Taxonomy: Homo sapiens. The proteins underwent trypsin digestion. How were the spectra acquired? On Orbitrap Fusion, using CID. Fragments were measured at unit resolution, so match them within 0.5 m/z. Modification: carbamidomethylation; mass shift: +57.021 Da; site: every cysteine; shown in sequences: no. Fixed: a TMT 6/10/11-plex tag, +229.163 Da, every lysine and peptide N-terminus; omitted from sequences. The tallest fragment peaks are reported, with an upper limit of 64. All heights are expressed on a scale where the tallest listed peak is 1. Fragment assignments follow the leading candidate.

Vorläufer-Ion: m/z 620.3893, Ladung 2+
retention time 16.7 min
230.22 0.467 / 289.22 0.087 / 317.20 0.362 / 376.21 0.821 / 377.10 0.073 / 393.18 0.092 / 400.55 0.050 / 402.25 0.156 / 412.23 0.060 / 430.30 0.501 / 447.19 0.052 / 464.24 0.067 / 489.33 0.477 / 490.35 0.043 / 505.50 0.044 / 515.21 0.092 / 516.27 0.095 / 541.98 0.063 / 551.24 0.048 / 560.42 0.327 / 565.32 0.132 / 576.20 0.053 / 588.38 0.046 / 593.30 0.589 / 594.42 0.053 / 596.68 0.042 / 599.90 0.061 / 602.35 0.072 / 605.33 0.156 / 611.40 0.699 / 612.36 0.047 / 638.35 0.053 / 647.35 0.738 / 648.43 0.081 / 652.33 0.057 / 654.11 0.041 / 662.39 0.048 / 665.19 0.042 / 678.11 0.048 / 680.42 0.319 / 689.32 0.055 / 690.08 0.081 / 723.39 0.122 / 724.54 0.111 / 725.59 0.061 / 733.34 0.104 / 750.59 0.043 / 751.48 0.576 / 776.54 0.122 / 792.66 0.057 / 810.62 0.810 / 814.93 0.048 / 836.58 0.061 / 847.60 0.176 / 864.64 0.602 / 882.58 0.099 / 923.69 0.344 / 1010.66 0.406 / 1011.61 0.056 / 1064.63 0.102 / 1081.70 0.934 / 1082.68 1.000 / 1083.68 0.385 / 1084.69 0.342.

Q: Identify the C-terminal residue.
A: It is lysine (K).

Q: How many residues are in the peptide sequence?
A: 7 residues long.

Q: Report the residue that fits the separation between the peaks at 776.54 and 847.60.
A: Observed difference: 71.06. Matching residue: alanine (A). Residue mass: 71.04.

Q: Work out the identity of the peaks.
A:
mz,ion
376.21,y1
489.33,y2
602.35,y3
776.54,y5
847.60,y6
393.18,b1
464.24,b2
551.24,b3
638.35,b4
751.48,b5
864.64,b6
836.58,a6
611.40,prec-H2O++
377.10,y1 isotope
490.35,y2 isotope

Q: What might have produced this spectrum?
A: YASSLLK 0.98